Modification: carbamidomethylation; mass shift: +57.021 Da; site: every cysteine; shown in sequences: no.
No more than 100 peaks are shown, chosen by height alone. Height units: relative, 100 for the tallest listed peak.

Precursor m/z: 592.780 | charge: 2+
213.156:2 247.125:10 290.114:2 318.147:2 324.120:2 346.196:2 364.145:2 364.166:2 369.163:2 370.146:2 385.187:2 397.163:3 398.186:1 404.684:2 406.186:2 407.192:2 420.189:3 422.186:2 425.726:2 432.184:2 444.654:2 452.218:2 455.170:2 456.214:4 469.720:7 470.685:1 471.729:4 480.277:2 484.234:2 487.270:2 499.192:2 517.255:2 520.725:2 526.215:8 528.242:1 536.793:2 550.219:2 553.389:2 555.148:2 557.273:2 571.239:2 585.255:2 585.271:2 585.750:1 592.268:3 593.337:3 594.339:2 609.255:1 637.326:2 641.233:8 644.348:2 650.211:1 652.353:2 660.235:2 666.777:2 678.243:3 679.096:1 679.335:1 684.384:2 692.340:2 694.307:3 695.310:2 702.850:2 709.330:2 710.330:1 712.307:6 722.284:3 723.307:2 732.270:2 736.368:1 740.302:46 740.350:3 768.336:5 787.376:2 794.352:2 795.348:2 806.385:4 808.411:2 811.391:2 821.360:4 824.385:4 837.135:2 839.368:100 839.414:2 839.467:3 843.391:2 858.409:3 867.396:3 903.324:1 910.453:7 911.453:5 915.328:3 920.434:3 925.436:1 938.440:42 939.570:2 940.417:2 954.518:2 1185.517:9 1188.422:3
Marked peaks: y2 +LD 247.125; y3 +V 346.196; b4 397.163; b6 +ED 641.233; b7 +V 740.302; b8 +V 839.368; b8++ 420.189; b9 +V 938.440; b9++ 469.720; b7-H2O 722.284; b8-H2O 821.360; b9-H2O 920.434; b10-H2O++ 517.255; a7 712.307; int MGHE 455.170
Peptide: AMGHEDVVVLD
How sure: 99%
Modifications: none
Theoretical neutral mass: 1183.5543 Da
Intensity explained: 55%
Bond coverage: 5 of 10
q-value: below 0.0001
Protein: 3-mercaptopyruvate sulfurtransferase (CCNA_01492, A0A0H3C879)
Observed mass: 1183.545 Da
Termini: one end was not made by the enzyme
Order taken from the database: A1-H4, E5-D6, L10-D11

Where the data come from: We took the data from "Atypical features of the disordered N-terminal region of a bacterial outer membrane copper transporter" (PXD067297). Sample: Caulobacter vibrioides NA1000. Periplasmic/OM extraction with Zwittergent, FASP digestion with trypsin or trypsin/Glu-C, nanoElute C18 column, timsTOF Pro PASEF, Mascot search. Recorded for this sample: strain: NA1000; medium: PYE. The protease used was trypsin. Note that the instrument was timsTOF Pro.